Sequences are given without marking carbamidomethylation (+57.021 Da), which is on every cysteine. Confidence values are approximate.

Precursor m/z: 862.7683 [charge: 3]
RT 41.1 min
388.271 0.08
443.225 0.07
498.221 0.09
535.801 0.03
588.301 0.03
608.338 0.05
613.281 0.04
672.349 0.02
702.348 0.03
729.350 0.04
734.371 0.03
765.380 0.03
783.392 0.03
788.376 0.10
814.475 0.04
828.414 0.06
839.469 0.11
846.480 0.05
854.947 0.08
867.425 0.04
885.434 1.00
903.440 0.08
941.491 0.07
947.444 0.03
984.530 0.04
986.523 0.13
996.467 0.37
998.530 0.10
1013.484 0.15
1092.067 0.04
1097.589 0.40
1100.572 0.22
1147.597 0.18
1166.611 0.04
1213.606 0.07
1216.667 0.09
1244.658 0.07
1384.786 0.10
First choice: SKPETGEVIGVFESLQPSDTD[Dehydrated]LGAK (0.15) / SKPETGEVIGVFESLQPSD[Dehydrated]TDLGAK (0.15)
Fragment annotation for the leading candidate:
443.225 y(9)²⁺
613.281 internal-PETGEV
729.350 b(7)
788.376 y(8)
828.414 b(8)
867.425 y(9)-H2O
885.434 y(9)
941.491 b(9)
996.467 y(10)-NH3
998.530 b(10)
1013.484 y(10)
1097.589 b(11)
1213.606 y(12)
1216.667 a(12)
1244.658 b(12)

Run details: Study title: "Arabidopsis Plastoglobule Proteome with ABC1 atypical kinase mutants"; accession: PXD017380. organism=Arabidopsis thaliana. Conditions of this sample: strain: Col-0; time: 2.5 weeks growth; medium: soil, 16 hour photoperiod. Enzyme: trypsin. Measurements were performed with Q Exactive as the instrument.